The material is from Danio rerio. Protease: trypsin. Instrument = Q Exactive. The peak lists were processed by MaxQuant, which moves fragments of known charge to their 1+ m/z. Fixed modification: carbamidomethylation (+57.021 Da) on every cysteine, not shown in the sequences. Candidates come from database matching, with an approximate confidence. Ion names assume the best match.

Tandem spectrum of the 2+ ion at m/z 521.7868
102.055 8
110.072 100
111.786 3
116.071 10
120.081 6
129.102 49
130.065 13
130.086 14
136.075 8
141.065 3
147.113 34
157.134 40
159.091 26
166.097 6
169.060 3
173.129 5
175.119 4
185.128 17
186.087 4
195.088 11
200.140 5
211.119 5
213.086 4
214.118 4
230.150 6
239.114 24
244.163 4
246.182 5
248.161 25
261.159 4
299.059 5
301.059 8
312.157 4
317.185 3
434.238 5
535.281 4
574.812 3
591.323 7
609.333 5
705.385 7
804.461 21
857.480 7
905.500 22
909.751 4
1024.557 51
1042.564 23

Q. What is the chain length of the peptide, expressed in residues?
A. It contains 9 residues.

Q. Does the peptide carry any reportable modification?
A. None.

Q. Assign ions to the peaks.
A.
y1 +K: 147.113
y2 +T: 248.161
y3 +W: 434.238
y4 +T: 535.281
y6 +GL: 705.385
y7 +V: 804.461
y8 +T: 905.500
b2 +HT: 239.114
b6: 609.333
y1-H2O: 129.102
y1-NH3: 130.086
y2-H2O: 230.150
b6-H2O: 591.323
a2: 211.119
prec: 1042.564
imm(H): 110.072
imm(W): 159.091

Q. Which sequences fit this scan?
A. {"HTVGLTWTK": "99%"}

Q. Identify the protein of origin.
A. Titin isoform X1 (ttn.1, A0AC58GHJ4), residues 15302 to 15310.

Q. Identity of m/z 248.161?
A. m/z: 248.161 | Ion: y2 | Description: the last 2 residues (TK), charge 1+

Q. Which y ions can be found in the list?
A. y1, y2, y3, y4, y6, y7 and y8.

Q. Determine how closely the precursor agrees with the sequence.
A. The m/z should be 521.7876 in theory, so the error is -1.6 ppm.